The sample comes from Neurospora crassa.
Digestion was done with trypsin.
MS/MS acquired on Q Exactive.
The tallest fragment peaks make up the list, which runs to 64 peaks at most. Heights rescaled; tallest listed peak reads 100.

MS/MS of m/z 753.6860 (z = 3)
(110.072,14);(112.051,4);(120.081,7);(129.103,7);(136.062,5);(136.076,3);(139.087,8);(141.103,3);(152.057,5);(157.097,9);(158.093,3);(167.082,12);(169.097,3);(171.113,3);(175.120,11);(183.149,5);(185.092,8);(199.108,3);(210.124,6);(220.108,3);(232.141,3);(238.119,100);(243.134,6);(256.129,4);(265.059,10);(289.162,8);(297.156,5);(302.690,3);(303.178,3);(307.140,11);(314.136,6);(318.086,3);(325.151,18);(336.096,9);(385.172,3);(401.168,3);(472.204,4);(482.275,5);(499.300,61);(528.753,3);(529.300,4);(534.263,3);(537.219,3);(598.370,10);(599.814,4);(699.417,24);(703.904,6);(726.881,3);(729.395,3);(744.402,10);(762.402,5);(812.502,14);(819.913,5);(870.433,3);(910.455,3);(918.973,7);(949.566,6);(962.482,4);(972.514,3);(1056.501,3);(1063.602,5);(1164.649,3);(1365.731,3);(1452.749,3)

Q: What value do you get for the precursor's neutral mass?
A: 2258.036 Da, calculated as (m/z − 1.00728) × 3.

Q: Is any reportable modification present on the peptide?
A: Yes, record phosphorylation on S1.

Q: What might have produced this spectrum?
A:
1. S[Phospho]PASPTDASSNTNHLTVPIGGR	99%

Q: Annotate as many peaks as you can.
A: 110.072 Imm-H; 141.103 internal PA-CO; 157.097 internal SP-CO; 158.093 y1-NH3; 167.082 b2-H3PO4; 169.097 internal PA; 171.113 internal IG; 175.120 y1; 185.092 internal SP; 199.108 internal PT; 232.141 y2; 238.119 b3-H3PO4; 256.129 internal PAS; 265.059 b2; 289.162 y3; 314.136 internal PTD; 318.086 b3-H2O; 325.151 b4-H3PO4; 336.096 b3; 385.172 internal PTDA; 401.168 internal SPTD; 472.204 internal PTDAS; 482.275 y5-NH3; 499.300 y5; 598.370 y6; 699.417 y7; 726.881 y14(2+); 762.402 y15(2+); 812.502 y8; 819.913 y16(2+); 870.433 y17(2+); 910.455 y18-NH3(2+); 918.973 y18(2+); 949.566 y9; 962.482 y19(2+); 1063.602 y10; 1164.649 y11; 1365.731 y13; 1452.749 y14